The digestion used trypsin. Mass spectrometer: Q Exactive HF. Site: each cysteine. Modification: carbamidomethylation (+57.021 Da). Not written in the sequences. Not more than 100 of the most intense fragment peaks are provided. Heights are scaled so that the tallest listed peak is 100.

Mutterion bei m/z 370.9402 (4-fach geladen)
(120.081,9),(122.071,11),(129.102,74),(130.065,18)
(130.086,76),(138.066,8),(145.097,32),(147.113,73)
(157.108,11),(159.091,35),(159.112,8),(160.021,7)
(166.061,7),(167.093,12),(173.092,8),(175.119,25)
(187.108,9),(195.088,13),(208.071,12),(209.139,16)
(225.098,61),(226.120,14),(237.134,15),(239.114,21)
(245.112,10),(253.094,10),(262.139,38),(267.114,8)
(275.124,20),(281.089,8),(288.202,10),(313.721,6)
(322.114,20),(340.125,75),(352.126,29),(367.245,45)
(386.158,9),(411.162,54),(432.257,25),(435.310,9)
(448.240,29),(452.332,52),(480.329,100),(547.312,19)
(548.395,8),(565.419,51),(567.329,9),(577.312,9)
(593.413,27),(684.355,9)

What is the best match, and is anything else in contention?
SHDALTATHVSVDK [confident]

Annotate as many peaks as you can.
y1-H2O at 129.102 | y1-NH3 at 130.086 | y1 at 147.113 | b2 at 225.098 | y2-NH3 at 245.112 | y2 at 262.139 | b3-H2O at 322.114 | b3 at 340.125 | b4 at 411.162 | y4 at 448.240 | y5 at 547.312

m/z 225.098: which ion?
The peak at m/z 225.098 is b2: the first 2 residues (SH), charge 1+.

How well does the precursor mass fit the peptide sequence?
Taking 370.9402 as the calculated m/z, the error equals -0.1 ppm.

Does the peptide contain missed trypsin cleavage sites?
Zero missed sites.

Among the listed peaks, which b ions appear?
b2, b3 and b4.